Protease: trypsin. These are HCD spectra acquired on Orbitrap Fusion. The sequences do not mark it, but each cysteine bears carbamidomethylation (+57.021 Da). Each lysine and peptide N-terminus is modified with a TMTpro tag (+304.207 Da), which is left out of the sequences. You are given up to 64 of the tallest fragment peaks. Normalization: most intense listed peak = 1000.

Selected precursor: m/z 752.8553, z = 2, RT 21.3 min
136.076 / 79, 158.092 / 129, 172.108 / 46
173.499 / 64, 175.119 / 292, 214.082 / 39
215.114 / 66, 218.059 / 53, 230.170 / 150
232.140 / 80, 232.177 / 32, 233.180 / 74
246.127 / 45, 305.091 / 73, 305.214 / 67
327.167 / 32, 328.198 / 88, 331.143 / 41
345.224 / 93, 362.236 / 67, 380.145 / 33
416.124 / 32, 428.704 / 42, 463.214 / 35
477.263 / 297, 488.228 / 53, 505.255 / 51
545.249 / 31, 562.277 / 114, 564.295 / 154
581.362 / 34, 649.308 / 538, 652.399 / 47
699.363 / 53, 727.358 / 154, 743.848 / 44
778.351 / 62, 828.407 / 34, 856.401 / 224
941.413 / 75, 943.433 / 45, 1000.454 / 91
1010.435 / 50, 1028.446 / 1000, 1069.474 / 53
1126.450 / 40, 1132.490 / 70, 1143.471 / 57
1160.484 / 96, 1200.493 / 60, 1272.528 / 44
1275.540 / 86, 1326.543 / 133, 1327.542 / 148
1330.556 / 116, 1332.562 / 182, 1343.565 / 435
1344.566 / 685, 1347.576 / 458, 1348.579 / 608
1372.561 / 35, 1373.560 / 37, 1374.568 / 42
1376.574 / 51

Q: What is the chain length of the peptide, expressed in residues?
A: It contains 11 residues.

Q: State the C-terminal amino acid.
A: Arginine, i.e. R.

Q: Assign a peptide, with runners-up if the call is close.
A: GDSYESGCLGR
Confidence in the match: 99%
Next best: -

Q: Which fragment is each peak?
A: 136.08 imm. Y, 158.09 y1-NH3, 175.12 y1, 215.11 y2-NH3, 218.06 GC internal, 232.14 y2, 305.09 SGC internal, 305.21 intact tag, 328.20 y3-NH3, 331.14 GCL internal, 345.22 y3, 362.24 b1, 380.15 SYE internal, 477.26 b2, 488.23 y4-NH3, 505.26 y4, 545.25 y5-NH3, 562.28 y5, 564.30 b3, 649.31 y6, 699.36 a4, 727.36 b4, 743.85 precursor-H2O^2+, 778.35 y7, 828.41 a5, 856.40 b5, 941.41 y8, 943.43 b6, 1000.45 b7, 1010.44 y9-H2O, 1028.45 y9, 1126.45 y10-NH3, 1132.49 a8, 1143.47 y10, 1160.48 b8

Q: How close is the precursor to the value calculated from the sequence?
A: The theoretical value, m/z 752.8547, yields a relative error of +0.8 ppm.

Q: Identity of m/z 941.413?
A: It is y8 at m/z 941.413: the last 8 residues (YESGCLGR), charge 1+.

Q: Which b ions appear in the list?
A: b1, b2, b3, b4, b5, b6, b7 and b8.